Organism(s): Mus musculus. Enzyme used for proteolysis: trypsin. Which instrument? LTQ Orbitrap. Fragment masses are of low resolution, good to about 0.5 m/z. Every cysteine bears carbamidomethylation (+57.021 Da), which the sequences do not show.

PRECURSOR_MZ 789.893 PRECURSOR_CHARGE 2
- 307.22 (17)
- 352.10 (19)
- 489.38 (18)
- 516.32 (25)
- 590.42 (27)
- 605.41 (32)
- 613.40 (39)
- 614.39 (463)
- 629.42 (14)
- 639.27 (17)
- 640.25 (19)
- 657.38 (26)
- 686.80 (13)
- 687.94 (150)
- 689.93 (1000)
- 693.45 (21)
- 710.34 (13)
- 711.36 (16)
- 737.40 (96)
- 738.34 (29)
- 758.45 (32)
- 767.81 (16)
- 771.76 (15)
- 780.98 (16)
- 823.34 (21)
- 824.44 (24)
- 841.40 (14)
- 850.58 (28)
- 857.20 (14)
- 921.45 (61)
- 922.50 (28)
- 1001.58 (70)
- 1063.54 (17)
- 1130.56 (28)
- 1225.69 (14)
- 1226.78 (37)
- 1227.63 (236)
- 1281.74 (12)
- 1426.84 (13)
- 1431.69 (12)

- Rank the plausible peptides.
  {"FGFPEGSVELYAEK[+6.0201]": 0.99}

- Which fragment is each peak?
  516.32: y4
605.41: y11-H2O^2
614.39: y11^2
629.42: y5
687.94: y12^2
758.45: y6
1001.58: y9
1063.54: b10
1130.56: y10
1226.78: b11
1227.63: y11